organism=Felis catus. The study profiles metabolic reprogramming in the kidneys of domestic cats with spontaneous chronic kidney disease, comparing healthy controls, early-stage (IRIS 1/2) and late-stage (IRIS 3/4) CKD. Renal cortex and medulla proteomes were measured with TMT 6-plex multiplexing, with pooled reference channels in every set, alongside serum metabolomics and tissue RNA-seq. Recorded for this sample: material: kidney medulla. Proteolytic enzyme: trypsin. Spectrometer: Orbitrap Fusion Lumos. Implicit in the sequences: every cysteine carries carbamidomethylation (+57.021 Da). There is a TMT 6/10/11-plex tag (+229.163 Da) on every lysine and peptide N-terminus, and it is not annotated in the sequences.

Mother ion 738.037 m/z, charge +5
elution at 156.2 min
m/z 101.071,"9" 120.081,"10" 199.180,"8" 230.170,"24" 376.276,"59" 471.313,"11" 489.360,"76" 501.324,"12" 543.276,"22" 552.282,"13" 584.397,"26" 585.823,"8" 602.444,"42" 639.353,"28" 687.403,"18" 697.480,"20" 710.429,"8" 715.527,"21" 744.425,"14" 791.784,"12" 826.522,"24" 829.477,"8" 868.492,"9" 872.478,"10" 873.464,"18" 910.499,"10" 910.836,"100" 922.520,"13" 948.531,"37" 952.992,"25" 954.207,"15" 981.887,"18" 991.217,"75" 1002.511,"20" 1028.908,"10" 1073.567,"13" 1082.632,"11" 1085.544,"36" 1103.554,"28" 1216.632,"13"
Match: LQLLEPFDKWDGKDLEDLQILIK
Confidence: 0.99
Formula: C161[13C]16H285N33[15N]4O46
Calculated monoisotopic mass: 3685.1518 Da
Explained intensity: 62%
Bonds covered: 13 of 22
Organism: Felis catus
Neutral mass: 3685.149 Da
Order not shown by the fragments: L1-Q2, P6-D11, G12-D14, E16-D17
Fragment ions:
910.836 → b17+++
489.360 → y2
991.217 → b19+++
376.276 → y1
602.444 → y3
948.531 → b18+++
584.397 → b3
826.522 → b5
230.170 → whole tag
715.527 → y4
697.480 → b4
922.520 → b11++
791.784 → b14+++
471.313 → b2
120.081 → immonium F
1028.908 → b20+++
101.071 → immonium Q
829.477 → b15+++